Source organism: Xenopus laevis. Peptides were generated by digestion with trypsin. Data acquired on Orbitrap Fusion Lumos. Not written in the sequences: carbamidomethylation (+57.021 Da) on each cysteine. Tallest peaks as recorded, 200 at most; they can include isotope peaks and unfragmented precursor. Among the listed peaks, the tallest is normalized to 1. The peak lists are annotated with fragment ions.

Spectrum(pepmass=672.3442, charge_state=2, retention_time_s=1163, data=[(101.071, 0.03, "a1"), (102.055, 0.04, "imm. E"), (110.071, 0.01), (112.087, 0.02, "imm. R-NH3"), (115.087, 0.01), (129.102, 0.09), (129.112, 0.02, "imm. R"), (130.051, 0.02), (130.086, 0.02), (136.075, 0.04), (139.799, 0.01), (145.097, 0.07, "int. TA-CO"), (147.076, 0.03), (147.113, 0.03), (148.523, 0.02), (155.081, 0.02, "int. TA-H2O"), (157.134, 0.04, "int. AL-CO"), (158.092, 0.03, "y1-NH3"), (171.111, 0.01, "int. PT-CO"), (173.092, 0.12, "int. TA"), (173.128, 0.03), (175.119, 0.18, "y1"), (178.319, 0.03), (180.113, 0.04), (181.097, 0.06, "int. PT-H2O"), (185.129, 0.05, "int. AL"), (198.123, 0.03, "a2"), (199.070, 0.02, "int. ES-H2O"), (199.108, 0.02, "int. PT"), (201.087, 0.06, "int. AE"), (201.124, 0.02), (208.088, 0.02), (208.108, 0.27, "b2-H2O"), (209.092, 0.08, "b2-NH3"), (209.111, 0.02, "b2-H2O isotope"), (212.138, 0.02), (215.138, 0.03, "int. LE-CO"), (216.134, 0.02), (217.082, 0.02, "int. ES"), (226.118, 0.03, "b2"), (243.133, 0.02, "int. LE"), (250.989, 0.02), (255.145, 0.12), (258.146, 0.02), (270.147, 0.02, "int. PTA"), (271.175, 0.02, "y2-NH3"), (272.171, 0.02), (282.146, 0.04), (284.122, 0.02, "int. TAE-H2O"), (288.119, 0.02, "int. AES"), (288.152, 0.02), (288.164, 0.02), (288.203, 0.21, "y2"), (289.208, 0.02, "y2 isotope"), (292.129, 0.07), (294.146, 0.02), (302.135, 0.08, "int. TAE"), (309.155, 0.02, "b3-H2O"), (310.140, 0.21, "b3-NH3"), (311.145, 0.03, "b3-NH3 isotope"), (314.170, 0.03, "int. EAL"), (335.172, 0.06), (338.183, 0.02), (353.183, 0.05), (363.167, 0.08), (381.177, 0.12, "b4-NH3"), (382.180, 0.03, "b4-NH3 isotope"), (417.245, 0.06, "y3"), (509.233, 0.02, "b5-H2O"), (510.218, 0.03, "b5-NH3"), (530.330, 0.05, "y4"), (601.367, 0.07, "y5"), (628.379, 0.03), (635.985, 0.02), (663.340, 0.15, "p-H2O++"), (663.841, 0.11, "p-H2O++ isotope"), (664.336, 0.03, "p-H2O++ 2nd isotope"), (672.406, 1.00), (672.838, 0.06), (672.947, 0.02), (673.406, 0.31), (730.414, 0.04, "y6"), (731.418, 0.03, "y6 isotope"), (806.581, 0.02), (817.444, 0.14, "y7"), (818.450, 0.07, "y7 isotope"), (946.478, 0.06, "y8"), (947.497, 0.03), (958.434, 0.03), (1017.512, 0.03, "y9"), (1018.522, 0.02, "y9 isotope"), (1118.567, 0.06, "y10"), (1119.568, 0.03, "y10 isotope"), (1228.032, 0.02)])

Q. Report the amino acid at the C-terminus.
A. Arginine, R.

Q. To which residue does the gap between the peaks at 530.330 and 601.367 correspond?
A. The gap is 71.037, which matches alanine (A), residue mass 71.037.

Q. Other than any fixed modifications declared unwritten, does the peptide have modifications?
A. Nope.

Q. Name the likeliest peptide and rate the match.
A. QPTAESEALELR, very strong, 99%

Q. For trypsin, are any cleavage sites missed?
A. Count: 0.

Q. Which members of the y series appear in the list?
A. y1, y2, y3, y4, y5, y6, y7, y8, y9 and y10.

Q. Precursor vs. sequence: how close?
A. Calculated m/z 672.3437 implies an error of +0.7 ppm.